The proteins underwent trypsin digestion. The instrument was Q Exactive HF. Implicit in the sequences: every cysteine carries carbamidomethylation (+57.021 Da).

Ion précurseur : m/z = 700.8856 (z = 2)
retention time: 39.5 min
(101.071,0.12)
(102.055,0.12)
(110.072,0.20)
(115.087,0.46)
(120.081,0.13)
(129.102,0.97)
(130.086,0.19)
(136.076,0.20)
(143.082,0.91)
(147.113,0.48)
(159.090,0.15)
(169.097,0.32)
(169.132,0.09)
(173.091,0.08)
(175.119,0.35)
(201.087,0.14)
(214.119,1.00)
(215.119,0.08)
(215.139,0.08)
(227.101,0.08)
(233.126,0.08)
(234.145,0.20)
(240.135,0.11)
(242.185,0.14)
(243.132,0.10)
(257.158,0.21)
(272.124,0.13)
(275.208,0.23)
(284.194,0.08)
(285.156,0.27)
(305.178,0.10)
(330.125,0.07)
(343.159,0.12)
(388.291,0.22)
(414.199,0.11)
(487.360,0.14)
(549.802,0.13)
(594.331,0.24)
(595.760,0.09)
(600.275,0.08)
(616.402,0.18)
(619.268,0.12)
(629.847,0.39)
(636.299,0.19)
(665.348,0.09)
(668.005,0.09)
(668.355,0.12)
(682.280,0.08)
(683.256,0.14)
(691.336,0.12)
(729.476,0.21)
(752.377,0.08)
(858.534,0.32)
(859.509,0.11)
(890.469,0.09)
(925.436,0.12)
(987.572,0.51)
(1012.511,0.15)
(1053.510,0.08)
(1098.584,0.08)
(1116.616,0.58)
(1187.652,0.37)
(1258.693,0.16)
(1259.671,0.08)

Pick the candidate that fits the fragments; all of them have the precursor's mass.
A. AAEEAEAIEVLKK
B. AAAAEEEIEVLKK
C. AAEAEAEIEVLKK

Candidate B, AAAAEEEIEVLKK.

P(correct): 99%
Peak labels: 102.055 Imm-E, 115.087 a2, 129.102 y1-H2O, 130.086 y1-NH3, 143.082 b2, 147.113 y1, 173.091 int. AE-CO, 201.087 int. AE, 214.119 b3, 215.139 int. EI-CO, 242.185 int. LK, 243.132 int. EI, 272.124 int. AAE, 275.208 y2, 285.156 b4, 343.159 int. AAAE, 388.291 y3, 414.199 b5, 487.360 y4, 549.802 y9-H2O 2+, 594.331 y10 2+, 616.402 y5, 629.847 y11 2+, 858.534 y7, 987.572 y8, 1116.616 y9, 1187.652 y10, 1258.693 y11